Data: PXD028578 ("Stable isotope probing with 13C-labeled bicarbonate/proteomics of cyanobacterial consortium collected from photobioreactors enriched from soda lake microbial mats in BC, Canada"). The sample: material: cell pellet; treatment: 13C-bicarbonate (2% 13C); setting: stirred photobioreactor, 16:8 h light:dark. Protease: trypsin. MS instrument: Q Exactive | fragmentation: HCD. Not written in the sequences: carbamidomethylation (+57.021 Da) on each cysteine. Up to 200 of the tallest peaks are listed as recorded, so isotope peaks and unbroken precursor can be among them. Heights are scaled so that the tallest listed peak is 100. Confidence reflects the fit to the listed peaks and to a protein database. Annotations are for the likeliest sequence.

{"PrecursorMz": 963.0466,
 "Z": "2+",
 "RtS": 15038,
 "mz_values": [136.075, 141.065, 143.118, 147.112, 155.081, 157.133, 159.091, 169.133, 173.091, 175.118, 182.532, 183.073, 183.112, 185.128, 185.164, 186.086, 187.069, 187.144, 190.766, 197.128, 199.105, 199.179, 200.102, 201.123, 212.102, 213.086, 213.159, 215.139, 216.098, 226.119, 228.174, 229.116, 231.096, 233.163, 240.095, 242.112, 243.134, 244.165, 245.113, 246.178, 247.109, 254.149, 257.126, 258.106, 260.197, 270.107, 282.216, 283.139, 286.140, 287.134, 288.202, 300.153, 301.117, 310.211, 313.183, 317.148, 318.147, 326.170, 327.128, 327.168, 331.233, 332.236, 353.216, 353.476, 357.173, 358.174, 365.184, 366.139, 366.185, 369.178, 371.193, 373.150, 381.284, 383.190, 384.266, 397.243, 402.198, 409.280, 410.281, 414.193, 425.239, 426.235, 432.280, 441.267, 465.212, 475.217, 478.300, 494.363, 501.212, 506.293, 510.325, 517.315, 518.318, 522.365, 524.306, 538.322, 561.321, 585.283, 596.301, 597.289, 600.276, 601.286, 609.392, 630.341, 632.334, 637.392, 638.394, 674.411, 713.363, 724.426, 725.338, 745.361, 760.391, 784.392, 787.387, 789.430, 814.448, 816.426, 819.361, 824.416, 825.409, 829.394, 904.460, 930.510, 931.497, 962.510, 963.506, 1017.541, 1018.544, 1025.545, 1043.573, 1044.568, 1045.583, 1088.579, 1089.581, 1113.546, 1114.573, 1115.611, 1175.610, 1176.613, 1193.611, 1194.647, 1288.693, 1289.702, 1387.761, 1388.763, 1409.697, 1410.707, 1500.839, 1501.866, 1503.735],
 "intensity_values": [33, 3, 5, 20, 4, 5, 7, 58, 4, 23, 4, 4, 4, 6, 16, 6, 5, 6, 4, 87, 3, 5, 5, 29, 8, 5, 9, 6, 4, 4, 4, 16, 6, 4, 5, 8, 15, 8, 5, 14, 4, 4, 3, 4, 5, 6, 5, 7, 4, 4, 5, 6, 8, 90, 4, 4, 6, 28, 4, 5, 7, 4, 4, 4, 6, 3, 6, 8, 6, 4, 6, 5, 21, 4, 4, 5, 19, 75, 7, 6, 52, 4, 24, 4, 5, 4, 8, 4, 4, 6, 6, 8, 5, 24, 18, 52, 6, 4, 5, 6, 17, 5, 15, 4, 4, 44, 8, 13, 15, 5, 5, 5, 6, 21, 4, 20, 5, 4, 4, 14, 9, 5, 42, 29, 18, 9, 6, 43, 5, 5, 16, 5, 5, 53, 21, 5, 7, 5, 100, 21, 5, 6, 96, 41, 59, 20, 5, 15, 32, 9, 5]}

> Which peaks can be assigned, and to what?
ion	m/z
y1 +K	147.112
y2 +V	246.178
y4 +SV	432.280
y5 +E	561.321
y6 +I	674.411
y7 +D	789.430
y8 +D	904.460
y9 +L	1017.541
y10 +A	1088.579
y11 +S	1175.610
y12 +I	1288.693
y13 +V	1387.761
y14 +L	1500.839
b2 +DI	229.116
b3 +P	326.170
b4 +V	425.239
b5 +L	538.322
b6 +V	637.392
a2	201.123
a4	397.243
a5	510.325
a6	609.392
internal AL-CO	157.133
internal PV-CO	169.133
internal AL	185.128
internal VL-CO	185.164
internal PV	197.128
internal VL	213.159
internal IE-CO	215.139
internal IE	243.134
internal ALD	300.153
internal IPV	310.211
internal PVLV	409.280
internal PVLVI	522.365
internal PVLV 13C	410.281
b6 13C	638.394
y9 13C	1018.544
y10 13C	1089.581
y11 13C	1176.613
y12 13C	1289.702
y13 13C	1388.763

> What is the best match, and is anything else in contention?
1) DIPVLVISALDDIESVVK	firm

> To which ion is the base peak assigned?
You are looking at y11 at m/z 1175.610, which corresponds to the last 11 residues (SALDDIESVVK), charge 1+.